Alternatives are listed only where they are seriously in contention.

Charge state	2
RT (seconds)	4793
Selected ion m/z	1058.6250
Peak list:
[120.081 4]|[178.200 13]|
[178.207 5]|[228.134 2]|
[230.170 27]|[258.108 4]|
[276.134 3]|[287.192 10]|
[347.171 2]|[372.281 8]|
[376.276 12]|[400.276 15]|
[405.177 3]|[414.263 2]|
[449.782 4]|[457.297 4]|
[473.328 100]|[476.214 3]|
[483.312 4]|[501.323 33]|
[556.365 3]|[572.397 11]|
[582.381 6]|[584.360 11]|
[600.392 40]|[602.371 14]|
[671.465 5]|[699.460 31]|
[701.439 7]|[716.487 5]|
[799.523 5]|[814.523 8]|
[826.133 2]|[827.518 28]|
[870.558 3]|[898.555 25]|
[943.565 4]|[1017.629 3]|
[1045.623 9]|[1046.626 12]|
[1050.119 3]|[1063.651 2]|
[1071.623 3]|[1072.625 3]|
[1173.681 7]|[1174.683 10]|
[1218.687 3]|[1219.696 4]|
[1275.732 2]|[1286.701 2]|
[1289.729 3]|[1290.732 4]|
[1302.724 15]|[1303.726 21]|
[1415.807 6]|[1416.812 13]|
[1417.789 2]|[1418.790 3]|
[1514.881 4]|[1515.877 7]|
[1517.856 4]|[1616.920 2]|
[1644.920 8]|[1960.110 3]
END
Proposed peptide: (tmt)-GLTVVQAFQELVEPK(tmt)
ID confidence: firm, 99%
Mods: a TMT 6/10/11-plex tag on the N-terminus and a TMT 6/10/11-plex tag on K15
Precursor error: +0.4 ppm
Explained intensity: 85%
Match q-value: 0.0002
From protein: Farnesyl pyrophosphate synthase (Fdps, Q920E5)
Location: 61-75
Neutral mass: 2115.235 Da
Residues the ladder does not order: none
Assignments:
- 120.081: imm. F
- 228.134: internal VQ
- 230.170: tag ion
- 258.108: internal QE
- 276.134: internal FQ
- 287.192: b1
- 347.171: internal QAF
- 372.281: a2
- 376.276: y1
- 400.276: b2
- 405.177: internal FQE
- 473.328: y2
- 476.214: internal AFQE
- 483.312: b3-H2O
- 501.323: b3
- 572.397: a4
- 582.381: b4-H2O
- 584.360: y3-H2O
- 600.392: b4
- 602.371: y3
- 671.465: a5
- 699.460: b5
- 701.439: y4
- 799.523: a6
- 814.523: y5
- 827.518: b6
- 870.558: a7
- 898.555: b7
- 943.565: y6
- 1017.629: a8
- 1045.623: b8
- 1046.626: b8+i
- 1050.119: precursor-NH3^2
- 1071.623: y7
- 1072.625: y7+i
- 1173.681: b9
- 1218.687: y8
- 1219.696: y8+i
- 1289.729: y9
- 1290.732: y9+i
- 1302.724: b10
- 1303.726: b10+i
- 1415.807: b11
- 1417.789: y10
- 1418.790: y10+i
- 1514.881: b12

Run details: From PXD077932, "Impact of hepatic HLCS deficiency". Organism: Mus musculus. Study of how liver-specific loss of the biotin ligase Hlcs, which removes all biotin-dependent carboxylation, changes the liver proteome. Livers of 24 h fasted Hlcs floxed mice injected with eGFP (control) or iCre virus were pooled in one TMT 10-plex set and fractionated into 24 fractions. Experimental condition: run type: fraction series; material: liver; genotype: Hlcs floxed; time: 24 h fasted; tmt mix: eGFP-injected control and iCre-injected Hlcs liver knockout; fraction: 12. The enzyme used for digestion was trypsin. Measured on Orbitrap Fusion Lumos (HCD).